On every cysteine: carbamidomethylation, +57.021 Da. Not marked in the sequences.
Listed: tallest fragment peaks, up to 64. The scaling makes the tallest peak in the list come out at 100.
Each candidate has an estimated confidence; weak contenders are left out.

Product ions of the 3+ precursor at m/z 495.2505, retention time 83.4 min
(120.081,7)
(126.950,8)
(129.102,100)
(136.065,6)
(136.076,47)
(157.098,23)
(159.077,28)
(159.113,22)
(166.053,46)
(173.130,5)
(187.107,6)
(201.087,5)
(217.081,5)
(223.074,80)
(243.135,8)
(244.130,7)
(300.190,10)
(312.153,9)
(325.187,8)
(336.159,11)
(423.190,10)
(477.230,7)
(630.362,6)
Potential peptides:
  GVSVIAEYLESLGM(ox) (90%)
Molecular formula: C65H106N14O23S
Theoretical neutral mass: 1482.7276 Da
Error: +1.4 ppm
Intensity explained: 89%
Bond coverage: 6 of 13
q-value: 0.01
Observed mass: 1482.730 Da
Residues whose order the peaks leave open: G1-V2, V4-E10
Marked peaks: 129.102 a2, 223.074 y2, 136.076 imm Y, 166.053 y1, 159.077 y2-CH4SO, 157.098 b2, 159.113 int. VS-CO, 336.159 y3, 423.190 y4, 300.190 int. SVI, 325.187 b4-H2O, 243.135 int. LE, 244.130 b3, 187.107 int. VS, 201.087 int. AE, 217.081 int. ES

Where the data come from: enzyme=trypsin. The fragments were produced by HCD.